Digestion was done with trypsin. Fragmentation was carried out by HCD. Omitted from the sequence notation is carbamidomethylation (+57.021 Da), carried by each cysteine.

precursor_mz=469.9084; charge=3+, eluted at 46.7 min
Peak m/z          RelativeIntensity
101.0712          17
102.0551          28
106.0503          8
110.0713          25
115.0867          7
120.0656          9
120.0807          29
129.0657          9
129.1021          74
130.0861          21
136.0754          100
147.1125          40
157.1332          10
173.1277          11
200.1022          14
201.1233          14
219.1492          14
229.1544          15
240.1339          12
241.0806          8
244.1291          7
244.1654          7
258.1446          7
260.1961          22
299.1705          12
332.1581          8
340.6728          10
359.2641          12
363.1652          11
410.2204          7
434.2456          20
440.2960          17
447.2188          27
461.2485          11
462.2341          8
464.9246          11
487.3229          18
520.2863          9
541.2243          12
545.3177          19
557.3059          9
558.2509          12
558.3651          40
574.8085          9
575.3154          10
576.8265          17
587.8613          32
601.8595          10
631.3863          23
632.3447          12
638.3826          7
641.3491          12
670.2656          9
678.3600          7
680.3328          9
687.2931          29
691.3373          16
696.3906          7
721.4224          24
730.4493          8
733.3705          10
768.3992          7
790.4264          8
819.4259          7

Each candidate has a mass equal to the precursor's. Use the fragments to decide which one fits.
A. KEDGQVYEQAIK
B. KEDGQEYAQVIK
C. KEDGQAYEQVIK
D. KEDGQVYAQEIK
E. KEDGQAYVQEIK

Best fit: B
b and y ion matches: 4 for A, 10 for B, 7 for C, 4 for D and 4 for E.

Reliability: very high
Fragment matches: 101.0712 -> Imm-Q | 102.0551 -> Imm-E | 129.1021 -> y_1-H2O | 130.0861 -> y_1-NH3 | 136.0754 -> Imm-Y | 147.1125 -> y_1 | 240.1339 -> b_2-H2O | 244.1654 -> y_4++ | 258.1446 -> b_2 | 260.1961 -> y_2 | 299.1705 -> internal-AQV | 359.2641 -> y_3 | 363.1652 -> internal-YAQ | 462.2341 -> internal-YAQV | 487.3229 -> y_4 | 541.2243 -> b_5-NH3 | 558.2509 -> b_5 | 558.3651 -> y_5 | 670.2656 -> b_6-NH3 | 687.2931 -> b_6 | 721.4224 -> y_6